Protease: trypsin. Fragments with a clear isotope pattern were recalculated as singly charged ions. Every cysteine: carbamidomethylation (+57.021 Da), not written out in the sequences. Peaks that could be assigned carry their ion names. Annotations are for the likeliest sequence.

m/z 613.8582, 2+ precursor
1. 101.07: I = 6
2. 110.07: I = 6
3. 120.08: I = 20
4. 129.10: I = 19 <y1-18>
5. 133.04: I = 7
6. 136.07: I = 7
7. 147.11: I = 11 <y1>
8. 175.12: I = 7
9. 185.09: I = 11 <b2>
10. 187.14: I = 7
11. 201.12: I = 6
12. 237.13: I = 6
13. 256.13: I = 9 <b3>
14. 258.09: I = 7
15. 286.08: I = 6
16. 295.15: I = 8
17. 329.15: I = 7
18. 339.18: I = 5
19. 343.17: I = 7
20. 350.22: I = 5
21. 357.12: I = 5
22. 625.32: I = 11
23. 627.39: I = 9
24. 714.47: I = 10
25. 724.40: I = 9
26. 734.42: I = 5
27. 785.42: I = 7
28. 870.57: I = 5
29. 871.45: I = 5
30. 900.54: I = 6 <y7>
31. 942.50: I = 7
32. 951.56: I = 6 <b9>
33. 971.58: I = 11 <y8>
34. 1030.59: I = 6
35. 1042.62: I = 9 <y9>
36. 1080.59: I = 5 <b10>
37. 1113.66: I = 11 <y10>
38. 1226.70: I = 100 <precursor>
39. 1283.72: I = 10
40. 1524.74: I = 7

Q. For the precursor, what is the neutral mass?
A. By the relation M = (m/z − 1.00728) × 2, M is 1225.702 Da.

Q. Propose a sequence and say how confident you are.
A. (ac)-AAAAELRLLEK
Posterior probability: 0.99

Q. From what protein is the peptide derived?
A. Eukaryotic translation elongation factor 1 epsilon-1 (Eef1e1, Q9D1M4, Mus musculus), residues 2 to 12.

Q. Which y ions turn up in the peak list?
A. y1, y7, y8, y9 and y10.

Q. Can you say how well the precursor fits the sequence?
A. The error is -1.0 ppm relative to the theoretical m/z of 613.8588.

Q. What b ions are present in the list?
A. b2, b3, b9 and b10.